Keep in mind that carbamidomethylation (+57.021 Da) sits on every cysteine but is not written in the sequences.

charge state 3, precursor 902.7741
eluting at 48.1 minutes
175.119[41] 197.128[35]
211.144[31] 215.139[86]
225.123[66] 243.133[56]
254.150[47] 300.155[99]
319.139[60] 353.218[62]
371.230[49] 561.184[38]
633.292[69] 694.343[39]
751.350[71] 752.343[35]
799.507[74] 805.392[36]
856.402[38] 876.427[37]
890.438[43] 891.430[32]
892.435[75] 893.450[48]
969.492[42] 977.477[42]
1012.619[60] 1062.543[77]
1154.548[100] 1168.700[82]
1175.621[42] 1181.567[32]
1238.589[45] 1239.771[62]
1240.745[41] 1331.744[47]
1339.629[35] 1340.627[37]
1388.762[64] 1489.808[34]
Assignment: ELGVPIVMHDYLTGGFTANTSLAHY 0.90
Modifications: none
Chemical formula: C123H184N30O37S
Calculated mass: 2705.3159 Da
Mass error: -5.7 ppm
Cleavages seen: 10 of 24
From protein: Ribulose bisphosphate carboxylase large chain (rbcL, Q3C1J4)
Residues: 259-283
Measured neutral mass: 2705.300 Da
Assignments: [(319.14, "y(2) +HY"), (805.39, "y(7)"), (876.43, "y(8) +A"), (977.48, "y(9) +T"), (1181.57, "y(11) +GF"), (1238.59, "y(12) +G"), (1339.63, "y(13) +T"), (1154.55, "y(21)++"), (243.13, "b(2) +EL"), (300.16, "b(3) +G"), (225.12, "b(2)-H2O"), (215.14, "a(2)"), (254.15, "int. GVP"), (1340.63, "y(13) isotope")]

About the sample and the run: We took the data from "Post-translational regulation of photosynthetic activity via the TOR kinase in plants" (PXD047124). Sample source (organism): Nicotiana benthamiana. Cleaved with trypsin. The instrument was Q Exactive, and the fragmentation method was HCD.